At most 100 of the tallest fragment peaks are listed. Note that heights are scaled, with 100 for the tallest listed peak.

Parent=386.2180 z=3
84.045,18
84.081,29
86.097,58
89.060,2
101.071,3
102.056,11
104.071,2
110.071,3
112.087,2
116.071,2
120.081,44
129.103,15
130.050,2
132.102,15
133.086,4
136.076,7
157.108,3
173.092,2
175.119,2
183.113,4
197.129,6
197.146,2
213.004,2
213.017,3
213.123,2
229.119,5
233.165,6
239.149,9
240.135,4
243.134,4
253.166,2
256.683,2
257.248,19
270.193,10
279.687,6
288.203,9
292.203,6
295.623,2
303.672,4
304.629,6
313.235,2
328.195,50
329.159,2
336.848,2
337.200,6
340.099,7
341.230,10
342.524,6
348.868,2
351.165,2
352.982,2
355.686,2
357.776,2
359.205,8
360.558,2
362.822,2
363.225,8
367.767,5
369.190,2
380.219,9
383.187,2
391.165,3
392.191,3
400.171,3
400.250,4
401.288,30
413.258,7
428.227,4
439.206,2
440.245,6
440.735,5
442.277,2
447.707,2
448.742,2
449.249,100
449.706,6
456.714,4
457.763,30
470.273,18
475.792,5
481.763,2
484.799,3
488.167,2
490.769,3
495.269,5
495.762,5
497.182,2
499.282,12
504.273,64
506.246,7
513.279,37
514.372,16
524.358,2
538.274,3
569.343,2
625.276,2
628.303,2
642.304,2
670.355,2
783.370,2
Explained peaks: 84.045 [imm. E-18]; 86.097 [imm. L/I]; 101.071 [imm. Q]; 102.056 [imm. E]; 112.087 [imm. R-17]; 132.102 [y1]; 243.134 [y2-17]; 253.166 [b2-17]; 270.193 [b2]; 313.235 [a3]; 329.159 [int. RGD]; 341.230 [b3]; 363.225 [b6^2]; 380.219 [precursor-18^3]; 428.227 [int. VRGD]; 440.245 [b8-18^2]; 440.735 [b8-17^2]; 442.277 [a4]; 449.249 [b8^2]; 470.273 [b4]; 504.273 [b9-18^2]; 513.279 [b9^2]; 569.343 [b5]; 670.355 [y6-17]
Rank 1: RLAEVRGDQL
Confidence: 90%
Molecular formula: C48H85N17O16
Calculated monoisotopic mass: 1155.6360 Da
Error: -3.3 ppm
Matched intensity: 45%
Bonds covered: 7 of 9
Organism: Homo sapiens

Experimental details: The sample derives from Homo sapiens. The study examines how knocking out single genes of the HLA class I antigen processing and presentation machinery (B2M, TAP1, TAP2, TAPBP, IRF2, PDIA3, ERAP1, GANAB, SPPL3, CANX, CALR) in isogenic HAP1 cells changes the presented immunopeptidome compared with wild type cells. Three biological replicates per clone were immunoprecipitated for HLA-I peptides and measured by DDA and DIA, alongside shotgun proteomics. Conditions of this sample: strain: HAP1; material: cultured cells; extract: HLA class I immunopeptides (W6/32 immunoprecipitation). The peptides were not produced by a protease digestion step. Fragmentation by HCD; spectra measured on Q Exactive HF.